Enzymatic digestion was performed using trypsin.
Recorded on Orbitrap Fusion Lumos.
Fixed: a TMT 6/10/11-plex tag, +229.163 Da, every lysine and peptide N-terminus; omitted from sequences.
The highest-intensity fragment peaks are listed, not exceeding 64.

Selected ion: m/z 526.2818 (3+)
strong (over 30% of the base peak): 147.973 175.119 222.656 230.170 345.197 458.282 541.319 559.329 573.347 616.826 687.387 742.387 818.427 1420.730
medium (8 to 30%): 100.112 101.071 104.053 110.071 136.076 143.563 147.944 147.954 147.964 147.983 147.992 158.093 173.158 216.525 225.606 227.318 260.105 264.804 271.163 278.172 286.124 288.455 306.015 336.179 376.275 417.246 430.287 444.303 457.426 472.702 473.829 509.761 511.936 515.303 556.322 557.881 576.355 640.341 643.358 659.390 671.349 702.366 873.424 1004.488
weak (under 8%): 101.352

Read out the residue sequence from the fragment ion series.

Precursor record: m/z 526.2818 | charge 3+ | neutral mass 1575.824 Da.

y ladder from the C-terminus, baseline water + proton = 19.018:
y1 175.119: +156.101 = R
y3 444.303: +269.184 = maybe L/I + R; order not shown
y4 573.347: +129.044 = E
Last y ion to whole peptide (MH+): 1003.48 = a gap that this step does not resolve

b ladder, starting at 1.007 for a proton, read from the N-terminus:
b1 345.197: +344.190 = D with the terminal +229.16
b2 458.282: +113.085 = L/I
b3 559.329: +101.047 = T
b4 687.387: +128.058 = Q
b5 818.427: +131.040 = M
b? 1004.488: +186.061 = maybe W, or A + D, or E + G; order not shown

Sequence with mass gaps: DLTQM{186.061}E{269.184}R. Mass does not tell L from I, so L stands for either.

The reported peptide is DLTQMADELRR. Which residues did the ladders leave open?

186.061: AD, 186.064 by calculation
269.184: LR, 269.185 by calculation
Whole peptide: calculated 1575.824 Da, measured 1575.824.

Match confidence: 99%
Identified fragments: 687.387 = b4 | 573.347 = y4 | 175.119 = y1 | 559.329 = b3 | 458.282 = b2 | 345.197 = b1 | 616.826 = y10^2 | 818.427 = b5 | 541.319 = b3-18 | 742.387 = y6-17 | 230.170 = cleaved tag | 222.656 = y3^2 | 659.390 = a4 | 873.424 = y7-17 | 444.303 = y3 | 671.349 = y5-17 | 1004.488 = b7 | 556.322 = y4-17 | 430.287 = a2 | 278.172 = y4-18^2 | 104.053 = Imm-M | 336.179 = y5-17^2 | 509.761 = y8^2 | 101.071 = Imm-Q | 260.105 = internal QM | 158.093 = y1-17